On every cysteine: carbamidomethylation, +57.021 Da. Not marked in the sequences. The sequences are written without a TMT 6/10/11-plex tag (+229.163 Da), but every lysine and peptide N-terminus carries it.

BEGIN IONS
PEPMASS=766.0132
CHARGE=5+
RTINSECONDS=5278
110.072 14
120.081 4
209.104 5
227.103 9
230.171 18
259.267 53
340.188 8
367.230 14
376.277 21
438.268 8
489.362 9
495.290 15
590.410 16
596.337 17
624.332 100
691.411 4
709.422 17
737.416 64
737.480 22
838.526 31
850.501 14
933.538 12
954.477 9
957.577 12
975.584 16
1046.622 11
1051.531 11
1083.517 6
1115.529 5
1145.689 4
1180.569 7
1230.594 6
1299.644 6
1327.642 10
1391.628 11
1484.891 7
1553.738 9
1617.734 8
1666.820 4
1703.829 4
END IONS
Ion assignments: 376.277 (y1), 489.362 (y2), 590.410 (y3), 737.480 (y4), 838.526 (y5), 975.584 (y6), 1046.622 (y7), 1145.689 (y8), 367.230 (b1), 438.268 (b2), 495.290 (b3), 624.332 (b4), 737.416 (b5), 850.501 (b6), 957.577 (y6-H2O), 933.538 (b7-H2O), 596.337 (a4), 709.422 (a5), 209.104 (internal AH), 227.103 (internal PE), 340.188 (internal PEL), 110.072 (immonium H), 120.081 (immonium F), 230.171 (cleaved tag)
Candidates:
1. HAGELLTPPGKDEM(+15.99)DEFPELVAHTFTIK	98%
Theoretical neutral mass: 3825.0267 Da
Explained intensity: 74%
Bonds covered: 14 of 27
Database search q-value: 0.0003
Source protein: Uncharacterized protein YqeH (yqeH, P54453)
Protein positions: 299-326
Order not fixed by the main ion series: T7-L20

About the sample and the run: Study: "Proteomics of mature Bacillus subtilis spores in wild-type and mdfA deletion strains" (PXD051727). Origin (species): Bacillus subtilis PY79. Conditions of this sample: strain: PY79; material: mature spores; extract: high pH reversed-phase peptide fraction; fraction: 5. Cleavage enzyme: trypsin. What were the spectra measured on? Orbitrap Fusion.